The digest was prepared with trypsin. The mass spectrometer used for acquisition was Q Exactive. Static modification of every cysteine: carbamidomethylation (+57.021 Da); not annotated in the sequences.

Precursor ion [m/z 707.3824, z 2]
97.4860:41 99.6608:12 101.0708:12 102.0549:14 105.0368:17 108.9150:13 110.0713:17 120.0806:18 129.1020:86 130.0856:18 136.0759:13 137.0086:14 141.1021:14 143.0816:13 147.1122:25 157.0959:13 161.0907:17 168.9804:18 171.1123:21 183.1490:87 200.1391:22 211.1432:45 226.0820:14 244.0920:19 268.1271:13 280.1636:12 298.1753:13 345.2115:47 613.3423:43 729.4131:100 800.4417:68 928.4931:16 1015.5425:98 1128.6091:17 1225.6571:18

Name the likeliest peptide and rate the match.
STPLSQAPSLSPTK (0.99)

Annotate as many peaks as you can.
Imm-Q = 101.07; y1-H2O = 129.10; y1-NH3 = 130.09; y1 = 147.11; a2 = 161.09; int. PL-CO = 183.15; int. PL = 211.14; b3-H2O = 268.13; int. PLS-H2O = 280.16; int. PLS = 298.18; y3 = 345.21; y12²⁺ = 613.34; y7 = 729.41; y8 = 800.44; y9 = 928.49; y10 = 1015.54; y11 = 1128.61; y12 = 1225.66

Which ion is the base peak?
The peak at m/z 729.4131 is y7: the last 7 residues (PSLSPTK), charge 1+.